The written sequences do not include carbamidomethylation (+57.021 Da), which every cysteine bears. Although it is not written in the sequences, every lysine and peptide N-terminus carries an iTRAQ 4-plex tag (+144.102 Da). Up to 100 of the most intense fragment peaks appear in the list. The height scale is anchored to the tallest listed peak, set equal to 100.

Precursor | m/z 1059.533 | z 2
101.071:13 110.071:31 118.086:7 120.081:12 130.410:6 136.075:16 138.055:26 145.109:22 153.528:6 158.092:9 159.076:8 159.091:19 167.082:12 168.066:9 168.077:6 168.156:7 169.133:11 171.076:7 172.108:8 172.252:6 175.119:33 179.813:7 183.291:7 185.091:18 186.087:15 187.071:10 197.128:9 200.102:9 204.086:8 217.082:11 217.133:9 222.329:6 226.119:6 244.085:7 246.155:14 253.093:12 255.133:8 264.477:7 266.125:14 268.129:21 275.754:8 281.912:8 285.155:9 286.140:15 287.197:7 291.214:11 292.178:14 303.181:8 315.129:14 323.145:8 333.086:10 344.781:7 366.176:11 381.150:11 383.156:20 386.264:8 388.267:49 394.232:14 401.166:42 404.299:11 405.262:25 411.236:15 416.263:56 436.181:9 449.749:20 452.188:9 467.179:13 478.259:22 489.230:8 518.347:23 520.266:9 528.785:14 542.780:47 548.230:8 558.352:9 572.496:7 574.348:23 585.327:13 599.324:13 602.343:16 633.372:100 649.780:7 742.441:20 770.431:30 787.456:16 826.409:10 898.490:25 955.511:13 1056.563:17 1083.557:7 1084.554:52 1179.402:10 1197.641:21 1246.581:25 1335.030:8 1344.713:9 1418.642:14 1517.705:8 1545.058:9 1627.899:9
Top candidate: FLLDHQGELFPSTDAQGV (99%)
Molecular formula: C93[13C]3H144N23[15N]O30; Intensity explained: 38%; Backbone bonds with an ion: 12 of 17; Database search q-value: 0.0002; From protein: Rho GTPase-activating protein 1 (Arhgap1, Q5FWK3); Residues: 422-439; Species: Mus musculus; Neutral mass: 2117.051 Da; Residues the ladder does not order: P11-T13, D14-G17
Interpreted peaks: 633.372 b4, 1084.554 b8, 401.166 int PSTD, 110.071 immonium H, 770.431 b5, 405.262 b2, 898.490 b6, 518.347 b3, 145.109 tag ion, 1197.641 b9, 742.441 a5, 1056.563 a8, 286.140 y3-NH3, 292.178 b1, 315.129 int QGE, 599.324 b9²⁺, 955.511 b7, 101.071 immonium Q, 120.081 immonium F, 366.176 int LDH, 381.150 int DHQ, 1344.713 b10, 285.155 y3-H2O, 452.188 int HQGE, 323.145 int HQG, 489.230 y5, 118.086 y1

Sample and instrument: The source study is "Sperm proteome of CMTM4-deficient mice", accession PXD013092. Organism(s): Mus musculus. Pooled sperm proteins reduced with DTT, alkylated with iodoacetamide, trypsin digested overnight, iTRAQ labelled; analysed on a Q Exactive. Recorded for this sample: material: sperm; itraq mix: Cmtm4 knockout and wild type. Peptides were generated by digestion with trypsin. MS/MS acquired on Q Exactive.